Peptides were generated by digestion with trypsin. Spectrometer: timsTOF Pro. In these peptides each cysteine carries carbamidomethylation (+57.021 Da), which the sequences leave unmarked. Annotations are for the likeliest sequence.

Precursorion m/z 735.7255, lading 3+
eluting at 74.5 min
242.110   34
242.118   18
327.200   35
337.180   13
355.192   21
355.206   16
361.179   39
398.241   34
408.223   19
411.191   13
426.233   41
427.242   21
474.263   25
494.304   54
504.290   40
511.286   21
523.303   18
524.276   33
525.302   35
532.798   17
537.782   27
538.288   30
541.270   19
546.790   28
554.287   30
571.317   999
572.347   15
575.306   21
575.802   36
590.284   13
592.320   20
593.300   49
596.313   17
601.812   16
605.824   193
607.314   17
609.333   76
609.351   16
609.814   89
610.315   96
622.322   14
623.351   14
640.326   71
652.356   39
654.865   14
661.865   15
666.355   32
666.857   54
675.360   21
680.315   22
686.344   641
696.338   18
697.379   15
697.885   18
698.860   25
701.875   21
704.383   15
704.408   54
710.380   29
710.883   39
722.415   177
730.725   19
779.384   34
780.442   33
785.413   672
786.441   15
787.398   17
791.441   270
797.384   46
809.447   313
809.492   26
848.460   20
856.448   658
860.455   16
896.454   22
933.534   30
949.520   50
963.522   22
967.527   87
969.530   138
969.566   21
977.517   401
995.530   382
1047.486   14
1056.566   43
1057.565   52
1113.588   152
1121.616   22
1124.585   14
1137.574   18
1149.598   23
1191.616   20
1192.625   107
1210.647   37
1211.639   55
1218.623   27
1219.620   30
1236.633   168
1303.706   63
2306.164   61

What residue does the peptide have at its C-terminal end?
Arginine, i.e. R.

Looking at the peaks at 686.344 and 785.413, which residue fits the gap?
With a residue mass of 99.068, valine (V) matches the gap of 99.069.

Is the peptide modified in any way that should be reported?
No, nothing to report.

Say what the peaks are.
242.110 is int. PGS | 361.179 is y3 | 426.233 is int. PGSLA | 474.263 is y4 | 504.290 is b5-H2O | 525.302 is int. PGSLAV | 537.782 is b10-H2O^2 | 538.288 is b10-H2O^2 isotope | 546.790 is b10^2 | 554.287 is y5-NH3 | 571.317 is y5 | 575.306 is b11^2 | 605.824 is y12^2 | 609.333 is b6 | 609.814 is b12-H2O^2 | 610.315 is b12-H2O^2 isotope | 666.355 is b13-H2O^2 | 675.360 is b13^2 | 686.344 is y6 | 698.860 is y13^2 | 701.875 is b14-H2O^2 | 704.408 is b7-H2O | 710.883 is b14^2 | 722.415 is b7 | 785.413 is y7 | 791.441 is b8-H2O | 809.447 is b8 | 856.448 is y8 | 967.527 is a9 | 969.530 is y9 | 977.517 is b9-H2O | 995.530 is b9 | 1056.566 is y10 | 1057.565 is y10 isotope | 1113.588 is y11 | 1149.598 is b11 | 1192.625 is y12-H2O | 1210.647 is y12 | 1218.623 is b12-H2O | 1219.620 is b12-H2O isotope | 1236.633 is b12

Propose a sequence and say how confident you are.
VVVSHSLSWPGSLAVDPIGER
Match confidence: confident, 99%